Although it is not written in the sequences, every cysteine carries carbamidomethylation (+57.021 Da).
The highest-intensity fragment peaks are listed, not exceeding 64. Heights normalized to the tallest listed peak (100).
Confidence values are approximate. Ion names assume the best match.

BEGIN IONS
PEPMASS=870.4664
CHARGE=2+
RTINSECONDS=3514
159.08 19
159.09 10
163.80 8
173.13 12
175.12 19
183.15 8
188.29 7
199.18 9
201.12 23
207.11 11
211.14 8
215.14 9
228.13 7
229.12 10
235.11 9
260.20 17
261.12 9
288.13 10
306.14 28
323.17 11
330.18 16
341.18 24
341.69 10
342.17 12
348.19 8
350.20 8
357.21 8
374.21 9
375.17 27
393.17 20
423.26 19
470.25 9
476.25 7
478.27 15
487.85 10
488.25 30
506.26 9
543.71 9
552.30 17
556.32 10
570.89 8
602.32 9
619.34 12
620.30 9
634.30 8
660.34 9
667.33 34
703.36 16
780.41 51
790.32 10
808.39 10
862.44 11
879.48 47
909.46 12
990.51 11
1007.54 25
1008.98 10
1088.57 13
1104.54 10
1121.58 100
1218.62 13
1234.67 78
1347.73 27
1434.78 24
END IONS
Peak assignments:
260.20	y2
423.26	y3
552.30	y4
667.33	y5
780.41	y6
879.48	y7
1007.54	y8
1121.58	y9
1234.67	y10
1434.78	y12
159.08	b2
306.14	b3
393.17	b4
506.26	b5
619.34	b6
990.51	y8-NH3
288.13	b3-H2O
375.17	b4-H2O
488.25	b5-H2O
478.27	a5
173.13	SL-CO internal
201.12	SL internal
207.11	FS-CO internal
228.13	LN internal
229.12	LD internal
235.11	FS internal
330.18	FSL-H2O internal
348.19	FSL internal
Leading candidate: SAFSLLNQVLDEYLK (99%)
Mods: none
Formula: C80H126N18O25
Calculated monoisotopic mass: 1738.9142 Da
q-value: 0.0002

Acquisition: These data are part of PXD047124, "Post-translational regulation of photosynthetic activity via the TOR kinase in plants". Organism of origin: Nicotiana benthamiana. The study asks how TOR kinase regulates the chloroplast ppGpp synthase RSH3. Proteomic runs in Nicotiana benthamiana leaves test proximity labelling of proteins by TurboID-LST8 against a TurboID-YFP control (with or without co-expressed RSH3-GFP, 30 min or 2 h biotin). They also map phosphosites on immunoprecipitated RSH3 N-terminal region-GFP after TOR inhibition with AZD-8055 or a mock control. Sample conditions: material: leaf; treatment: biotin labelling; time: 2 h; extract: streptavidin enrichment of biotinylated proteins. Proteins were digested with trypsin. Setup: Q Exactive, HCD.